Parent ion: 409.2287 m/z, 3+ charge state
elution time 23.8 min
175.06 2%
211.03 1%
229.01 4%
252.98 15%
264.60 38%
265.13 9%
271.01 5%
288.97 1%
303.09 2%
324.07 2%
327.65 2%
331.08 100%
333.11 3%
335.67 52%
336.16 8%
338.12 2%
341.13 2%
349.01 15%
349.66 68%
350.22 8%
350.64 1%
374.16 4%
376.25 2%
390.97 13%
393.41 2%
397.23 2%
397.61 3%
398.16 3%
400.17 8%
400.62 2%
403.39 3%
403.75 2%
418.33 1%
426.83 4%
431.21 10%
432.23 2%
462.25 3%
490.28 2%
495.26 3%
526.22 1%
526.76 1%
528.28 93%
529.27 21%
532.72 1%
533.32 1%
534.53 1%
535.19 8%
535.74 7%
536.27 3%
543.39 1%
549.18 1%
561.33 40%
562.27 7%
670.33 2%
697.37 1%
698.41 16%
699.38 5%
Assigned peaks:
  528.28 y6
  349.66 b4^2
  561.33 b3
  264.60 y6^2
  529.27 y6 M+1
  698.41 b4
  431.21 y5
  562.27 b3 M+1
  699.38 b4 M+1
  374.16 y4
  426.83 b6^2
  333.11 y7^2
  398.16 b5^2
  432.23 y5 M+1
  303.09 y3
  490.28 b2
ID: [+304.2071]-ANAHPGAAGR
Certainty: 99%
Competing matches: none
Modified residues: a TMTpro tag on the N-terminus
Calculated mass: 1224.6648 Da
Precursor mass error: -0.4 ppm
Bond coverage: 6 of 9
Measured neutral mass: 1224.664 Da
Stretches of unproven order: A1-N2, A8-R10

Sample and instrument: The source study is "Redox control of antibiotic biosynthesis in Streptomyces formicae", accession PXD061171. The specimen is from Streptomyces formicae. The proteins were cleaved with trypsin. Instrument: Orbitrap Eclipse (fragmentation by CID). MS2 resolution: low (0.5 m/z tolerance).